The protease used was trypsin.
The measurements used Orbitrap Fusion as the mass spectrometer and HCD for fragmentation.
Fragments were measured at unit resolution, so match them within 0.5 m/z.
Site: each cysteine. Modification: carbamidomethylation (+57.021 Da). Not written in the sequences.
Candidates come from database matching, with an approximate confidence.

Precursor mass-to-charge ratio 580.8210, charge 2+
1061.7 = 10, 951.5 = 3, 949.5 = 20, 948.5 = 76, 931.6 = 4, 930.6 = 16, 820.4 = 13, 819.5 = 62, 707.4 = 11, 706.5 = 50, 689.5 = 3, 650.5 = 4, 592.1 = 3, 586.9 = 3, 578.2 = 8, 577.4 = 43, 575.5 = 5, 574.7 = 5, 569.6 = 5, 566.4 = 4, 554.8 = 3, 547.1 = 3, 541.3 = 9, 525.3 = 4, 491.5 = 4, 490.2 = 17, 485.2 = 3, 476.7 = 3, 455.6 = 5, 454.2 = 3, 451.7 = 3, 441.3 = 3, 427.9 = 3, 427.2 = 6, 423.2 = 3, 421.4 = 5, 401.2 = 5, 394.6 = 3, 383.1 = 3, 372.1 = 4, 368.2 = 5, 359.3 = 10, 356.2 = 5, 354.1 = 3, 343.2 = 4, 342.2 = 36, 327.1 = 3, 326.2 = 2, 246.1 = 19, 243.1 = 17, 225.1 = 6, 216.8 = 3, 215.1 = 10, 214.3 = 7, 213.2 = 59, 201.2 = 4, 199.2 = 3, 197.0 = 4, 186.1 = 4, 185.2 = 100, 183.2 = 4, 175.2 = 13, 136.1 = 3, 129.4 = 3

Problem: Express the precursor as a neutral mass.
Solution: It is 1159.627 Da, since (m/z − 1.00728) × 2 gives that value.

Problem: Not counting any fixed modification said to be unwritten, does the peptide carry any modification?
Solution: No modification to report.

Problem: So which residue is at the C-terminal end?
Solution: Arginine, R.

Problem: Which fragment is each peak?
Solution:
175.2 y1
185.2 a2
213.2 b2
246.1 y2
342.2 b3
359.3 y3
427.2 a4
490.2 y4
566.4 b5-H2O
577.4 y5
578.2 y5 M+1
689.5 y6-NH3
706.5 y6
707.4 y6 M+1
819.5 y7
820.4 y7 M+1
930.6 y8-H2O
948.5 y8
949.5 y8 M+1
1061.7 y9

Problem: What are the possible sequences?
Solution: VLELESMIAR, probability 99%

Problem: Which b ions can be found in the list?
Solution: b2 and b3.

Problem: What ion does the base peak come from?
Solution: m/z: 185.2 | Ion: a2 | Description: the first 2 residues (VL), charge 1+, minus CO

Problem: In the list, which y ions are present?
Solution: y1, y2, y3, y4, y5, y6, y7, y8 and y9.